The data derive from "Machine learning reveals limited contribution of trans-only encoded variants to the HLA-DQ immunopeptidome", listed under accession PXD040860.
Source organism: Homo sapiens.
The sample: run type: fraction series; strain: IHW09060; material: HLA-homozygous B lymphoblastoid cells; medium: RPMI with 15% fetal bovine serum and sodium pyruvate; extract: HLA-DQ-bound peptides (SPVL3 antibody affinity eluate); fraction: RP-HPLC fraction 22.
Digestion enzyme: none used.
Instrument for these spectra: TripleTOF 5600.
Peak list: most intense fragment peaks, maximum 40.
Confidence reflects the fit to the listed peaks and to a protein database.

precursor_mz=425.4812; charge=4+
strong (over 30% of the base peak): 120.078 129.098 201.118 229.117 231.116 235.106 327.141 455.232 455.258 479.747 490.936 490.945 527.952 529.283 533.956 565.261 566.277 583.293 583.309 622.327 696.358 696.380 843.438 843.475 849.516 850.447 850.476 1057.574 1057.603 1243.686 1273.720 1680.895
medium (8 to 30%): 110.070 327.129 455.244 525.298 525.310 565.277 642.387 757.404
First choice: VEVKSVVDFIQKHGN
Confidence in the match: very strong
Mods: none
Chemical formula: C76H123N21O23
Monoisotopic mass: 1697.9101 Da
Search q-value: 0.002
Organism: Homo sapiens
Precursor neutral mass: 1697.896 Da
Order not shown by the fragments: V3-K4, S5-V6, H13-N15
Labelled peaks: Imm-H 110.07, Imm-F 120.08, a2 201.12, b2 229.12, y3 327.14, y4 455.23, y8++ 479.75, y13+++ 490.94, b5-H2O 525.30, y9++ 529.28, y14+++ 533.96, y5-NH3 566.28, y5 583.29, y11++ 622.33, b6 642.39, y6 696.38, y7 843.44, y9 1057.57, y11 1243.69